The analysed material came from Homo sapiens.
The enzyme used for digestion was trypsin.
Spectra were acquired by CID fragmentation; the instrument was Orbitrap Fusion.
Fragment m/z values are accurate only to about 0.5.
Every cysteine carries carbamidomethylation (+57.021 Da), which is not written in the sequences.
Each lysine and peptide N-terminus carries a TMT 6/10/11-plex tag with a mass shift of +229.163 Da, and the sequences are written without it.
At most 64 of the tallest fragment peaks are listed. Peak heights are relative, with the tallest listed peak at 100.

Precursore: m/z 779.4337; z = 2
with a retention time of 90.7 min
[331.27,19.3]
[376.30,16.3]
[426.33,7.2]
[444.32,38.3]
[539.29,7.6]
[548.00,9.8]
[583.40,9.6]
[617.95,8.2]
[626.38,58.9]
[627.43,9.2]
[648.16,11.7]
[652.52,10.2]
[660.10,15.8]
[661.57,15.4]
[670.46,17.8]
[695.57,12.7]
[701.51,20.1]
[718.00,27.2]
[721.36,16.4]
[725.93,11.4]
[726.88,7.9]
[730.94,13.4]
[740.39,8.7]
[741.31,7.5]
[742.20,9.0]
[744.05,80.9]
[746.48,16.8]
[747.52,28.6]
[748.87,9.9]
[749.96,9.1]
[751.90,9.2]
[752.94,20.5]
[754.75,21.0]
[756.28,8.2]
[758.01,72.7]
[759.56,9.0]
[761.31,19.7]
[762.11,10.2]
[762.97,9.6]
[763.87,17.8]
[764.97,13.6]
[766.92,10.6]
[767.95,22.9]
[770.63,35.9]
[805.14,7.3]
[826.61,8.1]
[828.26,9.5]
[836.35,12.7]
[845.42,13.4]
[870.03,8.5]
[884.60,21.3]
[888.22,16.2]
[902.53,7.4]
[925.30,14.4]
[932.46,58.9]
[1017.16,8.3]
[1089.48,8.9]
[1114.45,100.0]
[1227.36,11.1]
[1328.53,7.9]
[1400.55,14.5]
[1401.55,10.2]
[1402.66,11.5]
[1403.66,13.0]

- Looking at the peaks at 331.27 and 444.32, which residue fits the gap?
  Delta = 113.05; match: leucine or isoleucine (L/I) (residue mass 113.08).

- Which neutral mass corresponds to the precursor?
  1556.853 Da, where the mass equals 2 times (m/z − 1.00728).

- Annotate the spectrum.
    331.27 b(1)
  376.30 y(1)
  426.33 b(2)-H2O
  444.32 b(2)
  539.29 y(2)
  626.38 y(3)
  627.43 y(3) isotope
  670.46 b(4)
  770.63 precursor-H2O^2
  932.46 b(6)
  1114.45 y(7)

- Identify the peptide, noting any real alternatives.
  - TLPEFDSYK 99%

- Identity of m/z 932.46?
  m/z: 932.46 | Ion: b(6) | Description: the first 6 residues (TLPEFD), charge 1+